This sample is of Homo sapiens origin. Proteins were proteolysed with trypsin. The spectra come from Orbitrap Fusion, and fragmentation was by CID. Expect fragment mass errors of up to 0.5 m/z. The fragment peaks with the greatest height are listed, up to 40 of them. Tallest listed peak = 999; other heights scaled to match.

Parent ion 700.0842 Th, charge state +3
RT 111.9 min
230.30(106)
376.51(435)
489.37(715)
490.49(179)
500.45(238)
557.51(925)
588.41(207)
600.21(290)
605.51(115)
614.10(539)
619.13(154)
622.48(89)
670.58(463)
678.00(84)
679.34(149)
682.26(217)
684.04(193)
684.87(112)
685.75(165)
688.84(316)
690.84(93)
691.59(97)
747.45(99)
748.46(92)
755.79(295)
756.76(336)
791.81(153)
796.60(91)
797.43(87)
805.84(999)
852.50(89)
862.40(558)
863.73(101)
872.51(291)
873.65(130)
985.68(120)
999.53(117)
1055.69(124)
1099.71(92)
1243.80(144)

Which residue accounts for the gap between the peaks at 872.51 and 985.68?
A residue mass of 113.08, that of leucine or isoleucine (L/I), matches the observed gap of 113.17.

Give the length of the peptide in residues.
Residue count: 14.

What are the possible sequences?
1. (+229.16)-IGAEVYHNLK(+42.01)NVIK(+229.16), 99%

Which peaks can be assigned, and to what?
805.84 = b12(2+), 557.51 = b8(2+), 489.37 = y2, 862.40 = b6 or b13(2+), 614.10 = b9(2+), 376.51 = y1, 755.79 = b11(2+), 872.51 = y5, 600.21 = b4, 500.45 = b7(2+) or y10(3+), 588.41 = y3, 490.49 = y2 13C, 619.13 = y8(2+), 873.65 = y5 13C, 985.68 = y6, 999.53 = b7, 1099.71 = y7, 796.60 = b12-18(2+)

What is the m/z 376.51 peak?
The peak at m/z 376.51 belongs to y1, i.e. the last residue (K), charge 1+.

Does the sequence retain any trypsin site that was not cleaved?
No missed sites.

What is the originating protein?
Alpha-enolase (ENO1, P06733), residues 184 to 197.